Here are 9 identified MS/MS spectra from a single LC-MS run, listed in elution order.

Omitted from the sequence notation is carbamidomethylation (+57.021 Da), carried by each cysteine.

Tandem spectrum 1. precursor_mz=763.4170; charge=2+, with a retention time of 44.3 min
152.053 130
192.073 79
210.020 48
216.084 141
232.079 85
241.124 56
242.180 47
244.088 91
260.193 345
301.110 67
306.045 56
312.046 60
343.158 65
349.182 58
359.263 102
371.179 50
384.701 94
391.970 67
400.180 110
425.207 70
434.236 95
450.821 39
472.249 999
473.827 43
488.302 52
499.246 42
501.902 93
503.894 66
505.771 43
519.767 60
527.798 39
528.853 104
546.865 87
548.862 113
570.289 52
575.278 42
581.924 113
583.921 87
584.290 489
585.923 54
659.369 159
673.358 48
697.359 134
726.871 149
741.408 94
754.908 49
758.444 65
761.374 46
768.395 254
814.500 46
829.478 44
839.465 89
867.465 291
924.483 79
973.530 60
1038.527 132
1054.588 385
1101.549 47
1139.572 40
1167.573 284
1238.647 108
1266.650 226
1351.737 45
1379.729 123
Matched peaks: [(260.193, "y2 +LK"), (359.263, "y3 +V"), (488.302, "y4 +E"), (659.369, "y6 +GN"), (758.444, "y7 +V"), (829.478, "y8 +A"), (1054.588, "y10 +PQ"), (527.798, "y10++"), (472.249, "b4"), (697.359, "b6 +PQ"), (768.395, "b7 +A"), (384.701, "b7++"), (867.465, "b8 +V"), (434.236, "b8++"), (924.483, "b9 +G"), (1038.527, "b10 +N"), (519.767, "b10++"), (1167.573, "b11 +E"), (584.290, "b11++"), (1266.650, "b12 +V"), (1379.729, "b13 +L"), (741.408, "y7-NH3"), (575.278, "b11-H2O++"), (839.465, "a8"), (1139.572, "a11"), (1238.647, "a12"), (754.908, "p-NH3++"), (343.158, "NEV internal"), (400.180, "VGNE internal")]
Putative peptide: TRVDPQAVGNEVLK, probability 0.99
Protein's organism: Pseudomonas phage; Precursor neutral mass: 1524.819 Da; Residues whose order the peaks leave open: T1-D4, P5-Q6

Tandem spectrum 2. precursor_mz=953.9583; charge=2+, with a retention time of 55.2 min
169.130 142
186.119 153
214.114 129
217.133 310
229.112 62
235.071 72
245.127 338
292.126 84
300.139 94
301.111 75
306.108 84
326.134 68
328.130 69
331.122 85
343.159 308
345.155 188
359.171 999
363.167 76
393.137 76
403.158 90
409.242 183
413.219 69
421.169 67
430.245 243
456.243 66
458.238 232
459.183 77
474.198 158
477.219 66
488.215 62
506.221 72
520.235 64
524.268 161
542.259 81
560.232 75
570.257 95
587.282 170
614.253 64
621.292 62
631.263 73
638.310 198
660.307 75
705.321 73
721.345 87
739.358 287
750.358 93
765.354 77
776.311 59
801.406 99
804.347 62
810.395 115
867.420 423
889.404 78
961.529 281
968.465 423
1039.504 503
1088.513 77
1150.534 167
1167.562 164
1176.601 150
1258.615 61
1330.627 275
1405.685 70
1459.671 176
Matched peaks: [(1088.513, "y9"), (1258.615, "y11 +GL"), (1405.685, "y12 +F"), (801.406, "y14++ +PV"), (235.071, "b2 +M[Oxidation]S"), (306.108, "b3 +A"), (403.158, "b4 +P"), (621.292, "y11-NH3++")]
Putative peptide: M[Oxidation]SAPVFGLAEHSNEVFR, probability 0.90
Protein's organism: Pseudomonas phage; Precursor neutral mass: 1905.902 Da; Residues whose order the peaks leave open: M1-S2, G7-L8, A9-R17

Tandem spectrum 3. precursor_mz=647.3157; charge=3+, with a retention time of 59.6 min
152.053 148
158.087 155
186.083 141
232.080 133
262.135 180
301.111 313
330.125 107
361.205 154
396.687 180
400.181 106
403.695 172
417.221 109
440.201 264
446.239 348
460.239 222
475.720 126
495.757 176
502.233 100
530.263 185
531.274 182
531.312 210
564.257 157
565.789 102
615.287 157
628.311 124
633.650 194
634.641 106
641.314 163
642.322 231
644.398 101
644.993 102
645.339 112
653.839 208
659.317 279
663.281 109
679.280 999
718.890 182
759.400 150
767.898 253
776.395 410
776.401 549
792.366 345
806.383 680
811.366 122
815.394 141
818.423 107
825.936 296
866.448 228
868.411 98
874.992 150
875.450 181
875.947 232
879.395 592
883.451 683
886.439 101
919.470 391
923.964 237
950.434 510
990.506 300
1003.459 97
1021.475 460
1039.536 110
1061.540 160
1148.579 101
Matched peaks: [(417.221, "y3 +NQR"), (564.257, "y4 +M[Oxidation]"), (679.280, "y5 +D"), (792.366, "y6 +L"), (396.687, "y6++"), (879.395, "y7 +S"), (440.201, "y7++"), (950.434, "y8 +A"), (475.720, "y8++"), (1021.475, "y9 +A"), (641.314, "y11++ +FL"), (659.317, "b6"), (806.383, "b7 +F"), (403.695, "b7++"), (919.470, "b8 +L"), (460.239, "b8++"), (990.506, "b9 +A"), (495.757, "b9++"), (1061.540, "b10 +A"), (531.274, "b10++"), (1148.579, "b11 +S"), (615.287, "y5-CH4SO"), (815.394, "y7-CH4SO"), (886.439, "y8-CH4SO"), (1003.459, "y9-H2O"), (502.233, "y9-H2O++"), (565.789, "b11-H2O++")]
Putative peptide: DKVGMQFLAASLDM[Oxidation]NQR, probability 0.99
Protein's organism: Pseudomonas phage; Precursor neutral mass: 1938.925 Da; Residues whose order the peaks leave open: D1-Q6, N15-R17

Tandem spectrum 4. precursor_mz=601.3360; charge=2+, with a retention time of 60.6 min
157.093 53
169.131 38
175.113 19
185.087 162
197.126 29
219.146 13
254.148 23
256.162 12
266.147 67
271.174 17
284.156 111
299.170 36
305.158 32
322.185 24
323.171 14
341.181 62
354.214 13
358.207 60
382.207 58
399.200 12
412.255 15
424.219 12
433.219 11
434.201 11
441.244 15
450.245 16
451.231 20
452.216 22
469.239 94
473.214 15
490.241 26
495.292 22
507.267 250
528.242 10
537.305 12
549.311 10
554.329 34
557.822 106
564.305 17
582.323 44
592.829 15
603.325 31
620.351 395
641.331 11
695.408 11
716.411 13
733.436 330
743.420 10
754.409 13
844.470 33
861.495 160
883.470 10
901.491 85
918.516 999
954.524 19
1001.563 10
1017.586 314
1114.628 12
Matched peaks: [(322.185, "y2 +FR"), (450.245, "y3 +Q"), (507.267, "y4 +G"), (620.351, "y5 +L"), (733.436, "y6 +I"), (861.495, "y7 +Q"), (918.516, "y8 +G"), (1017.586, "y9 +V"), (1114.628, "y10 +P"), (557.822, "y10++"), (284.156, "b3 +SPV"), (341.181, "b4 +G"), (469.239, "b5 +Q"), (582.323, "b6 +I"), (695.408, "b7 +L"), (305.158, "y2-NH3"), (433.219, "y3-NH3"), (490.241, "y4-NH3"), (603.325, "y5-NH3"), (716.411, "y6-NH3"), (844.470, "y7-NH3"), (901.491, "y8-NH3"), (549.311, "y10-NH3++"), (266.147, "b3-H2O"), (323.171, "b4-H2O"), (451.231, "b5-H2O"), (452.216, "b5-NH3"), (564.305, "b6-H2O"), (256.162, "a3"), (441.244, "a5"), (554.329, "a6"), (592.829, "p-NH3++"), (254.148, "PVG internal"), (299.170, "GQI internal"), (382.207, "PVGQ internal"), (412.255, "GQIL internal"), (495.292, "PVGQI internal")]
Putative peptide: SPVGQILGQFR, probability 0.99
Protein's organism: Pseudomonas phage; Precursor neutral mass: 1200.657 Da; Residues whose order the peaks leave open: F10-R11

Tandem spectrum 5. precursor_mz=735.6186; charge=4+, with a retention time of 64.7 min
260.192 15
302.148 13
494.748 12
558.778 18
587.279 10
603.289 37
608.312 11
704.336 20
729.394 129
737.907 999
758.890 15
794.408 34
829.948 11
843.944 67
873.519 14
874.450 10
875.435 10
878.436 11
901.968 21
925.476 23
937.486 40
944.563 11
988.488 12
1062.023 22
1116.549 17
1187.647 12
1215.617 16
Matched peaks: [(603.289, "y5"), (302.148, "y5++"), (704.336, "y6 +T"), (874.450, "y8 +GL"), (758.890, "b13++"), (794.408, "b14++ +A"), (843.944, "b15++ +V"), (925.476, "b16++ +Y"), (1062.023, "b19++ +SEG")]
Putative peptide: RVVETFIDRDLGDAVYSEGLTPM[Oxidation]SPR, probability 0.90
Protein's organism: Pseudomonas phage; Precursor neutral mass: 2938.445 Da; Residues whose order the peaks leave open: R1-D13, S17-E18, P22-R26

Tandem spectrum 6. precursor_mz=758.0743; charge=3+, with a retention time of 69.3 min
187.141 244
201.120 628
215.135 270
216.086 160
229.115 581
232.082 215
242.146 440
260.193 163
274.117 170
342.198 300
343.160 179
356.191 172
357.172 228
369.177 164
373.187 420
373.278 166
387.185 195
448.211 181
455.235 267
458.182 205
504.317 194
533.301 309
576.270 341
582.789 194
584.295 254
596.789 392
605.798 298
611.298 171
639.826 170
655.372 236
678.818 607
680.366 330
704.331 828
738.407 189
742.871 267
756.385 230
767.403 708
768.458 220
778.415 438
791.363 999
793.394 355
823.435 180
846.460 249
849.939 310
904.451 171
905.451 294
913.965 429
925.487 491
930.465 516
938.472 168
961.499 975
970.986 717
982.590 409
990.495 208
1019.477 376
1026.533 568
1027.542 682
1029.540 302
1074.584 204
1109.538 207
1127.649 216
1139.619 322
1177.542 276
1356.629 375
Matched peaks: [(448.211, "y4"), (576.270, "y5 +Q"), (704.331, "y7 +GA"), (791.363, "y8 +S"), (904.451, "y9 +L"), (1019.477, "y10 +D"), (1177.542, "y12 +GT"), (1029.540, "y21++"), (215.135, "b2 +TI"), (982.590, "b10"), (387.185, "y8-H2O++"), (187.141, "a2")]
Putative peptide: TIIGKLADGLLGTDLSGAQSDAR, probability 0.90
Protein's organism: Pseudomonas phage; Precursor neutral mass: 2271.201 Da; Residues whose order the peaks leave open: T1-I2, I3-L10, G12-T13, G17-A18, S20-R23

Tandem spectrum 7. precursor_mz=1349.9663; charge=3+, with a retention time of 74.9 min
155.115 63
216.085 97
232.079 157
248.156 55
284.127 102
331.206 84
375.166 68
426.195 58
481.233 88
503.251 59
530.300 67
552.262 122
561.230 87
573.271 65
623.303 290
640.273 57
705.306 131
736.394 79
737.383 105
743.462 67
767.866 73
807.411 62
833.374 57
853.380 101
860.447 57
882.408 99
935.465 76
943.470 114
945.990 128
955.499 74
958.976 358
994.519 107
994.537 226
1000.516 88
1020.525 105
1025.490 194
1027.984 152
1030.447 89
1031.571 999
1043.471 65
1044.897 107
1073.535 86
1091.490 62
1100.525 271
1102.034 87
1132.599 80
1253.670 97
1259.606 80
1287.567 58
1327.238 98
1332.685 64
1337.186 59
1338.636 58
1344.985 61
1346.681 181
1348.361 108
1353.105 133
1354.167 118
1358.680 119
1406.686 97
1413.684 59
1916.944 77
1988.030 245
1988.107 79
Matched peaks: [(331.206, "y3 +GVR"), (530.300, "y5 +QA"), (943.470, "y8 +HFE"), (767.866, "y13++"), (1916.944, "y16 +PWV"), (958.976, "y16++"), (1100.525, "y19++ +PDA"), (375.166, "b3 +CIT"), (561.230, "b5 +AD"), (1000.516, "b9"), (737.383, "b13++"), (1043.471, "y18-NH3++")]
Putative peptide: CITADKPLTLTMQMEDPDAPWVEFSEVHFEQAGVR, probability 0.90
Protein's organism: Pseudomonas phage; Precursor neutral mass: 4046.877 Da; Residues whose order the peaks leave open: C1-T3, A4-D5, K6-T9, L10-Q13, M14-D16, P17-A19, P20-V22, E23-V27, H28-E30, Q31-A32, G33-R35

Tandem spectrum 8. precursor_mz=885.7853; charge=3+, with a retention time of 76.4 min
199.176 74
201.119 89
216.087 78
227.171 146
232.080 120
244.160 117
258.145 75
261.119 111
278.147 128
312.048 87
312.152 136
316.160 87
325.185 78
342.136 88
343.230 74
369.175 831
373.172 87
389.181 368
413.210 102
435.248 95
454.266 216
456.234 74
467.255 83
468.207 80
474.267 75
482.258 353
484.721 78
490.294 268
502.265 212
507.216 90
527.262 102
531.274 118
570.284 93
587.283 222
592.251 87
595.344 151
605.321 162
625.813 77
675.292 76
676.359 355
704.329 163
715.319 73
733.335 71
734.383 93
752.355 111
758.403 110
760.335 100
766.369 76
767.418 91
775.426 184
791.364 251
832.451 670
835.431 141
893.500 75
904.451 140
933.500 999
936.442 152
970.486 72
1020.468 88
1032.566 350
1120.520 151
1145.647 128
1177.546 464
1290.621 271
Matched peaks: [(490.294, "y4"), (605.321, "y5 +D"), (676.359, "y6 +A"), (775.426, "y7 +V"), (832.451, "y8 +G"), (933.500, "y9 +T"), (467.255, "y9++"), (1032.566, "y10 +V"), (1145.647, "y11 +L"), (767.418, "y14++ +PYQ"), (531.274, "b5"), (936.442, "b10"), (758.403, "y7-NH3"), (570.284, "b6-H2O"), (791.364, "b8-NH3"), (258.145, "VTG internal"), (389.181, "PYQ internal"), (502.265, "PYQL internal")]
Putative peptide: SLTQTGYGGAWPYQLVTGVADTTLR, probability 0.90
Protein's organism: Pseudomonas phage; Precursor neutral mass: 2654.334 Da; Residues whose order the peaks leave open: S1-T5, G6-A10, P12-Q14, T22-R25

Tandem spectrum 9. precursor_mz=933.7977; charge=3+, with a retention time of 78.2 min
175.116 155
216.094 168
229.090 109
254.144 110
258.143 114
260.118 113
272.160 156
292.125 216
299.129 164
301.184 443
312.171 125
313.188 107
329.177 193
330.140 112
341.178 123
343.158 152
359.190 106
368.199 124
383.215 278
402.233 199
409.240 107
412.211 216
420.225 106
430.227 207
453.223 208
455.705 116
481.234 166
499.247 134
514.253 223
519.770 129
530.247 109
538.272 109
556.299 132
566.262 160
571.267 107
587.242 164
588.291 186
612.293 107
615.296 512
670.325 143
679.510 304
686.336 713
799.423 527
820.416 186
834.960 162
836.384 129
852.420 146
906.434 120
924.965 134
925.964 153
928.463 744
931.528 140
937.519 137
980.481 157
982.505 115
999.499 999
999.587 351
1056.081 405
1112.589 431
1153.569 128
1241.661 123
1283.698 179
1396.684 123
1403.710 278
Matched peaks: [(175.116, "y1 +R"), (383.215, "y3 +AH"), (514.253, "y4 +M"), (615.296, "y5 +T"), (686.336, "y6 +A"), (799.423, "y7 +L"), (928.463, "y8 +E"), (999.499, "y9 +A"), (1112.589, "y10 +L"), (1403.710, "y12 +YQ"), (925.964, "y17++"), (982.505, "y18++ +L"), (216.094, "b3 +ASG"), (329.177, "b4 +L"), (430.227, "b5 +T"), (588.291, "b7 +SA"), (836.384, "b9 +TM[Oxidation]"), (1153.569, "b12 +LGF"), (1396.684, "b15 +SGV"), (499.247, "b6-H2O"), (301.184, "a4"), (402.233, "a5"), (258.143, "SGL internal"), (272.160, "GLT internal"), (313.188, "QLA internal"), (359.190, "SGLT internal")]
Putative peptide: ASGLTSATM[Oxidation]LGFSGVYQLAELATMAHR, probability 0.99
Protein's organism: Pseudomonas phage; Precursor neutral mass: 2798.371 Da; Residues whose order the peaks leave open: A1-G3, S6-A7, T8-M9, G11-F12, S13-V15, Y16-Q17, A25-H26

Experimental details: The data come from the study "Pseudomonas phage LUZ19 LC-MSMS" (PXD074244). The sample analysed here came from Pseudomonas phage LUZ19. SDT buffer lysis (SDS, DTT, 95°C), FASP trypsin digestion; nanoLC on Acclaim PepMap C18 (100 min gradient) with Impact II QTOF, CaptiveSpray nanoBooster, data-dependent CID MS/MS. Enzymatic digestion was performed using trypsin. The mass spectrometer used for acquisition was impact II.